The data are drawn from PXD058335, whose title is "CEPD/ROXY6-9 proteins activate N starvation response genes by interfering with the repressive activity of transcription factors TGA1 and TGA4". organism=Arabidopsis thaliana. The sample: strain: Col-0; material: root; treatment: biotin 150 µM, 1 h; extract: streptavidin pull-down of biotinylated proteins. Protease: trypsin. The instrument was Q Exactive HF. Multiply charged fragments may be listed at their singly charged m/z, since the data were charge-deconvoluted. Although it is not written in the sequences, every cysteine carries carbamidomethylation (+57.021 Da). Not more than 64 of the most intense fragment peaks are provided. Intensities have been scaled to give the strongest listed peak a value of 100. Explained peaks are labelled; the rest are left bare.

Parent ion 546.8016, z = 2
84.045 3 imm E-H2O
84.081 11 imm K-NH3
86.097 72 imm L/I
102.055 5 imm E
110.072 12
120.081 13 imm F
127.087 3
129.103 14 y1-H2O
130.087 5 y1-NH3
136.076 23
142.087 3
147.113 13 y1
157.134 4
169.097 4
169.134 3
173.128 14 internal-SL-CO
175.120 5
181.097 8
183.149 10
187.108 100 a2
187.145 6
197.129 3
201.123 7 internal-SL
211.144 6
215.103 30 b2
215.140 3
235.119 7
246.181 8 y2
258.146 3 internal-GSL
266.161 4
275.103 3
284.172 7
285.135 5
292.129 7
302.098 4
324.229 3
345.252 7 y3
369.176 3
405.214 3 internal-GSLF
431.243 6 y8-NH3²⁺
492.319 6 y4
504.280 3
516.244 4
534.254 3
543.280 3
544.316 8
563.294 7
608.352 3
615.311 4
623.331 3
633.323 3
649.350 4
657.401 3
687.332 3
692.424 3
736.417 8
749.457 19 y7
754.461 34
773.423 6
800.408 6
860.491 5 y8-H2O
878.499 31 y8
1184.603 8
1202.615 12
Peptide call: DVEGSLFVVK
Confidence: 99%
Monoisotopic mass: 1091.5863 Da; Mass error: +2.2 ppm; Intensity explained: 59%; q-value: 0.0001; Order taken from the database: D1-V2, G4-L6